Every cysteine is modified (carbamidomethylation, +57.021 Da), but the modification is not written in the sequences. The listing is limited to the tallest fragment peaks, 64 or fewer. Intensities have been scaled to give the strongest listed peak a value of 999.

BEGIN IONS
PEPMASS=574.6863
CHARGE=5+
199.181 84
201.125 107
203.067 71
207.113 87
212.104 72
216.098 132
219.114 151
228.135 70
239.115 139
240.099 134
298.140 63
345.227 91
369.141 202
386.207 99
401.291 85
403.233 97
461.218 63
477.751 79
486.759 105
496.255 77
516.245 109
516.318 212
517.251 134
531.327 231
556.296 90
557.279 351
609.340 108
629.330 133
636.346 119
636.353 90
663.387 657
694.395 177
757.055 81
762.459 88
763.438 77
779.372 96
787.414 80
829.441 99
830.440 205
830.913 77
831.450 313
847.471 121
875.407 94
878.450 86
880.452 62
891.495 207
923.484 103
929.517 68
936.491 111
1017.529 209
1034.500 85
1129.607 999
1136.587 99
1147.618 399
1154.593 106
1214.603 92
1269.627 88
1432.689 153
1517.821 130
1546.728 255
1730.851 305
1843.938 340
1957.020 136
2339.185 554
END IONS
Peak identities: 345.227 -> y3, 531.327 -> y5, 694.395 -> y6, 831.450 -> y7, 1017.529 -> y8, 1154.593 -> y9, 1269.627 -> y10, 1432.689 -> y11, 1546.728 -> y12, 516.245 -> y12(3+), 1730.851 -> y14, 1843.938 -> y15, 1957.020 -> y16, 2339.185 -> y20, 216.098 -> b2, 1136.587 -> y9-18
Sequences that fit:
* TNDSIASSHILALNYDHWHYSVVAR	very strong
Mods: none
Theoretical neutral mass: 2868.3943 Da
Precursor mass error: +0.3 ppm
Observed mass: 2868.395 Da

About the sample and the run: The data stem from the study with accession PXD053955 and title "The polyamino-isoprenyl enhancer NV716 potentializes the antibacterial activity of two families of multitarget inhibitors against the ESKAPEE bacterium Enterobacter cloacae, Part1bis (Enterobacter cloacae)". This sample is of Enterobacter cloacae origin. The sample: strain: ATCC 23355; material: cell lysate; extract: streptavidin enrichment of click-labelled proteins. Digestion enzyme: trypsin. Instrument of acquisition: Q Exactive Plus. Multiply charged fragments may be listed at their singly charged m/z, since the data were charge-deconvoluted.